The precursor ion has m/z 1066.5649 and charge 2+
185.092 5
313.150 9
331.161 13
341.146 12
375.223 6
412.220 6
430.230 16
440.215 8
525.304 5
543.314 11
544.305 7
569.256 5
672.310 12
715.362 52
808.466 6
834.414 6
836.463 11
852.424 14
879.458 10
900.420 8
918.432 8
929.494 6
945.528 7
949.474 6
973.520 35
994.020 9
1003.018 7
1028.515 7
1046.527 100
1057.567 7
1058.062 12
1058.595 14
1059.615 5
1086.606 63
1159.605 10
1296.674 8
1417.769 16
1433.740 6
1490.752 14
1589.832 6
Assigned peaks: 375.223 (y3) | 715.362 (y6) | 852.424 (y7) | 949.474 (y8) | 1046.527 (y9) | 1159.605 (y10) | 1296.674 (y11) | 1433.740 (y12) | 1490.752 (y13) | 1589.832 (y14) | 331.161 (b3) | 430.230 (b4) | 543.314 (b5) | 836.463 (b8) | 973.520 (b9) | 1086.606 (b10) | 1417.769 (b13) | 879.458 (b16 2+) | 834.414 (y7-H2O) | 1028.515 (y9-H2O) | 185.092 (b2-H2O) | 313.150 (b3-H2O) | 412.220 (b4-H2O) | 525.304 (b5-H2O) | 808.466 (a8) | 945.528 (a9) | 1057.567 (p-H2O 2+) | 1058.062 (p-NH3 2+) | 341.146 (int. PQD) | 440.215 (int. PQDV) | 569.256 (int. PQDVE) | 672.310 (int. PPHPQD)
Plausible peptides:
  TTQVLVGHHIPPHPQDVEK | firm
Mods: none
Chemical formula: C95H150N28O28
Calculated mass: 2131.1174 Da
Cleavages seen: 12 of 18
From protein: Protein adenylyltransferase FICD (FICD, Q9BVA6)
Precursor neutral mass: 2131.115 Da
Order not fixed by the main ion series: T1-Q3, P14-D16, V17-K19

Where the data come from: The biological source of the sample is Homo sapiens. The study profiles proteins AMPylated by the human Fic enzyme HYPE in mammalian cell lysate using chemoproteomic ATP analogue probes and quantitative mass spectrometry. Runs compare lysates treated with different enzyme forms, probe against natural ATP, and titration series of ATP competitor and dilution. Recorded for this sample: method: LC-MS/MS Q Exactive. The proteins were cleaved with trypsin. Fragmentation was done with HCD.